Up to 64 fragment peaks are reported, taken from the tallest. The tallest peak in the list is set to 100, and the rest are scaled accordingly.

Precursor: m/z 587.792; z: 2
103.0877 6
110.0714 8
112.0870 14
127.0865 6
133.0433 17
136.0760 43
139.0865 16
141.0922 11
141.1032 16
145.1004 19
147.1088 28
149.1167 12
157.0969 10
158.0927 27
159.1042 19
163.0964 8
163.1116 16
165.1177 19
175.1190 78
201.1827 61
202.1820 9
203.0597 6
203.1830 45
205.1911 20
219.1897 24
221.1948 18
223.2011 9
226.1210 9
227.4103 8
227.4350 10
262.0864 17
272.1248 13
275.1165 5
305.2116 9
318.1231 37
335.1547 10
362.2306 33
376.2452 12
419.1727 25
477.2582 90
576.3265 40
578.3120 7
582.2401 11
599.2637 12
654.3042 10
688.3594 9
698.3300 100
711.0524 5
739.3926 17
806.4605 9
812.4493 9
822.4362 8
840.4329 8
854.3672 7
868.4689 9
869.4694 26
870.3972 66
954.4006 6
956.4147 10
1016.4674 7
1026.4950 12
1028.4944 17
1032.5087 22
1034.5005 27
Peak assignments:
698.3300  y5
477.2582  b2
175.1190  y1
136.0760  Y immonium
576.3265  b3
318.1231  y2-NH3
362.2306  b1
158.0927  y1-NH3
419.1727  y3-NH3
739.3926  b4
262.0864  TC(+57.02) internal
133.0433  C(cam) immonium
112.0870  R-NH3 immonium
599.2637  y4
582.2401  y4-NH3
335.1547  y2
812.4493  a5
305.2116  intact tag
822.4362  b5-H2O
840.4329  b5
Proposed peptide: (+304.21)-GDVYTC(+57.02)R
Confidence: secure
Modifications: an iTRAQ 8-plex tag on the N-terminus and carbamidomethylation on C6 | Molecular formula: C42[13C]7H79N14[15N]O16S | Theoretical neutral mass: 1173.5755 Da | Intensity explained: 47% | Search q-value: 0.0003 | Precursor neutral mass: 1173.569 Da | Residues the ladder does not order: none

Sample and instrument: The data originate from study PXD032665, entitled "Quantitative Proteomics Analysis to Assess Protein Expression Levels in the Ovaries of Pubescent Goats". Organism: Capra hircus. The sample: strain: Anhui white goat; material: ovary; itraq mix: prepubertal and pubertal ovaries. Enzymatic digestion was performed using trypsin. For these measurements the instrument was Q Exactive HF.